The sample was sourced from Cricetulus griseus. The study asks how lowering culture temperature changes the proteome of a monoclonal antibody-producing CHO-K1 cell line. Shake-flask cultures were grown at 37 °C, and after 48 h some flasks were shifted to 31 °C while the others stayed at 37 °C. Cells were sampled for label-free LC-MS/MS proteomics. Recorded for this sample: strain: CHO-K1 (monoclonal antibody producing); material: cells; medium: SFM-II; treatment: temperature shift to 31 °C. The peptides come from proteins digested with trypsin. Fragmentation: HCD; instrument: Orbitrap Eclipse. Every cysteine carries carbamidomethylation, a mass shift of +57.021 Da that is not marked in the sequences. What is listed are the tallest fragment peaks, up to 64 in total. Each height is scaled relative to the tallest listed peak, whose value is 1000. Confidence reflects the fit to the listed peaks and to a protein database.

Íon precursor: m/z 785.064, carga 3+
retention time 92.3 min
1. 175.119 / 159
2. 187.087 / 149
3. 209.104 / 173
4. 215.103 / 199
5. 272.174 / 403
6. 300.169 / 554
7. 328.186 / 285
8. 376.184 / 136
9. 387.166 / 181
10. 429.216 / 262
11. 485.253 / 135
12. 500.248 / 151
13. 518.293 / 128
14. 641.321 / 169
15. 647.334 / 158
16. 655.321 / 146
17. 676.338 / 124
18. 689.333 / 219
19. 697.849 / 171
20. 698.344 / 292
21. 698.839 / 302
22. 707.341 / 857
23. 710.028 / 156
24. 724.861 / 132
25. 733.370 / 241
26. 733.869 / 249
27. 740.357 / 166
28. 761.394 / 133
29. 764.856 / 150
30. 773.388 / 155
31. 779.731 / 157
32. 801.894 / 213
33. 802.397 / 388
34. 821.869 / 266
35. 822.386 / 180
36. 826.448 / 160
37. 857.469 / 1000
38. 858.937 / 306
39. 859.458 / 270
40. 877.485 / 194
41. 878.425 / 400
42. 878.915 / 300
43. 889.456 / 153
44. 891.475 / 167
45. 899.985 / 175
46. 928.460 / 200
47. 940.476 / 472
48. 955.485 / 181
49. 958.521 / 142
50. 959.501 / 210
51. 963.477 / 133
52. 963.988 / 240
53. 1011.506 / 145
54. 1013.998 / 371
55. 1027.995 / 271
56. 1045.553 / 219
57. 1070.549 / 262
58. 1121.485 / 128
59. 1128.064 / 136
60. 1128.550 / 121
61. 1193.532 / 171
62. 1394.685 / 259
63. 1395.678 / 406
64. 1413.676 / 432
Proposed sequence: VDLFYLHAPDHSTPIEETLR
Match confidence: very strong
Chemical formula: C107H161N27O33
Explained intensity: 34%
Neutral mass: 2352.170 Da
Order taken from the database: V1-D2, F4-L6, P9-H11, P14-I15, E17-L19
Peak labels: 175.119 [y(1)+] | 215.103 [b(2)+] | 328.186 [b(3)+] | 376.184 [internal DLF] | 485.253 [internal YLHA] | 518.293 [y(4)+] | 647.334 [y(5)+] | 689.333 [b(12)-H2O++] | 697.849 [y(12)++] | 698.344 [b(12)++] | 724.861 [y(13)-NH3++] | 733.370 [y(13)++] | 733.869 [y(13)++ isotope] | 801.894 [y(14)++] | 802.397 [y(14)++ isotope] | 857.469 [y(7)+] | 958.521 [y(8)+] | 959.501 [b(8)+] | 1045.553 [y(9)+] | 1394.685 [y(12)+] | 1395.678 [b(12)+]